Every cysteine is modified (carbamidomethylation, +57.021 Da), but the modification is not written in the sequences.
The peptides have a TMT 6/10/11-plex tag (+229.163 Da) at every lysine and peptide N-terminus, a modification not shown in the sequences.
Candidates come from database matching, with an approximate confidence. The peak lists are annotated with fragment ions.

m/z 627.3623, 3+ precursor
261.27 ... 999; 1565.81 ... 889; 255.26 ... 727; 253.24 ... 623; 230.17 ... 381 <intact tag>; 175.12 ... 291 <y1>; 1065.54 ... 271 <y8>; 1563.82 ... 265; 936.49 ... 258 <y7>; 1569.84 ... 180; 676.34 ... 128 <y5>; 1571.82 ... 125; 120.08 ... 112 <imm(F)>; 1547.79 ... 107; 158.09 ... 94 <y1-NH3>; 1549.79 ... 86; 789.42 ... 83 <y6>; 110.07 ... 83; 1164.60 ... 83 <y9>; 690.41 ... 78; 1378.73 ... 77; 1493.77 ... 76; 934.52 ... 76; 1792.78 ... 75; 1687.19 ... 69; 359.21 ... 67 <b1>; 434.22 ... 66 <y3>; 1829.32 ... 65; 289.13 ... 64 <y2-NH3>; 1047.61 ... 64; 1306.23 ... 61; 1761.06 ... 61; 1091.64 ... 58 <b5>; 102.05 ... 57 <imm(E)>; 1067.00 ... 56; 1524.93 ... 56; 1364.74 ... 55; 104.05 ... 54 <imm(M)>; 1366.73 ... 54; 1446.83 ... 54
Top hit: EKVEFILEQMR
Estimated confidence: firm, 99%
Elemental formula: C79[13C]8H144N18[15N]2O23S
Calculated monoisotopic mass: 1879.0643 Da
Precursor error: +0.4 ppm
Share of listed intensity explained: 29%
Bond coverage: 8 of 10
Species: Mytilus galloprovincialis
Neutral mass: 1879.065 Da
Order not shown by the fragments: L7-E8, Q9-M10

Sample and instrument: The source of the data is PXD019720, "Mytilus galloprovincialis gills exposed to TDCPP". The biological source of the sample is Mytilus galloprovincialis. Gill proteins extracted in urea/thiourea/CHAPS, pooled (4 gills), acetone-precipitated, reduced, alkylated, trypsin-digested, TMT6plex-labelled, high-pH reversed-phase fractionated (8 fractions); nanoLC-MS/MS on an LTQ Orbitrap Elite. Experimental condition: run type: fraction series; material: gills; mixed conditions: control, solvent control (acetone) and TDCPP 10 µg/L at 7 and 28 days; extract: high pH reversed-phase peptide fraction; fraction: fraction 6. Digest: trypsin. Run on LTQ Orbitrap Elite.